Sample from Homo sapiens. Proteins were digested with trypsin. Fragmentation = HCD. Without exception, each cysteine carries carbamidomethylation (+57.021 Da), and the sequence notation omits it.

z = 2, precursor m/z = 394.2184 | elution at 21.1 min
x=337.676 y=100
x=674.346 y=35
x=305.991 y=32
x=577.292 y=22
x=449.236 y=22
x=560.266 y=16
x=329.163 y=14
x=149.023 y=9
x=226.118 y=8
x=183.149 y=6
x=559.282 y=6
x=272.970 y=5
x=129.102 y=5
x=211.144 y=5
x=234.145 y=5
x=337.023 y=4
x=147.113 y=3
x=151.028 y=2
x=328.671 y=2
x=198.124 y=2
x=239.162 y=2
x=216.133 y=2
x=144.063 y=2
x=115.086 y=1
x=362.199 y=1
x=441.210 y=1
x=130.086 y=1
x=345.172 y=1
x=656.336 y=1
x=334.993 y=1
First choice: LPQSQSK [firm]
Monoisotopic mass: 786.4236 Da; Error: -1.7 ppm; Protein: Serine/threonine-protein kinase PAK 5 (PAK5, Q9P286); Protein positions: 357-363
Fragment annotation:
m/z 147.11: y1
m/z 234.15: y2
m/z 362.20: y3
m/z 449.24: y4
m/z 577.29: y5
m/z 674.35: y6
m/z 337.68: y6++
m/z 211.14: b2
m/z 129.10: y1-H2O
m/z 130.09: y1-NH3
m/z 216.13: y2-H2O
m/z 345.17: y3-NH3
m/z 559.28: y5-H2O
m/z 560.27: y5-NH3
m/z 656.34: y6-H2O
m/z 328.67: y6-H2O++
m/z 329.16: y6-NH3++
m/z 183.15: a2
m/z 198.12: int PQ-CO
m/z 226.12: int PQ
m/z 441.21: int PQSQ